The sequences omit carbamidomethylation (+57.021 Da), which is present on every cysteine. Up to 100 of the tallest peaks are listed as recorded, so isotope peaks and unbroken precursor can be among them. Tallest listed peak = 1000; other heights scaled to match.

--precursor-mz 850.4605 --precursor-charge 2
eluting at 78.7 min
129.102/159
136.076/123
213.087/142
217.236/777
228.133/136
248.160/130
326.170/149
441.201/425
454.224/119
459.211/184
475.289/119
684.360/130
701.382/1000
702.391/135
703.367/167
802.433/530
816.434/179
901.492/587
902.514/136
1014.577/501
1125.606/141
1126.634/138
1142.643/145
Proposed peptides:
1. ETLDVQIVTPENITK (0.99)
PTMs: none | Molecular formula: C74H126N18O27 | Monoisotopic mass: 1698.9040 Da | Intensity explained: 74% | Neutral mass: 1698.906 Da | Order not shown by the fragments: E1-D4, P10-E11, N12-I13, T14-K15
Peaks accounted for: 129.102 y1-H2O, 213.087 b2-H2O, 228.133 internal VQ, 248.160 y2, 326.170 b3-H2O, 441.201 b4-H2O, 459.211 b4, 475.289 y4, 684.360 y6-NH3, 701.382 y6, 702.391 y6 isotope, 802.433 y7, 901.492 y8, 1014.577 y9, 1125.606 y10-NH3, 1142.643 y10

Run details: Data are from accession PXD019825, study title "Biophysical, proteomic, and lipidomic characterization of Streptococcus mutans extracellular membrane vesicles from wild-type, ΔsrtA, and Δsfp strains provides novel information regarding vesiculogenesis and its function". The sample under study is from Streptococcus mutans serotype C. The sample: material: cytoplasmic membrane; medium: Terleckyj defined medium; genotype: sfp deletion. Peptides were generated by digestion with trypsin. The mass spectrometer used for acquisition was Q Exactive HF.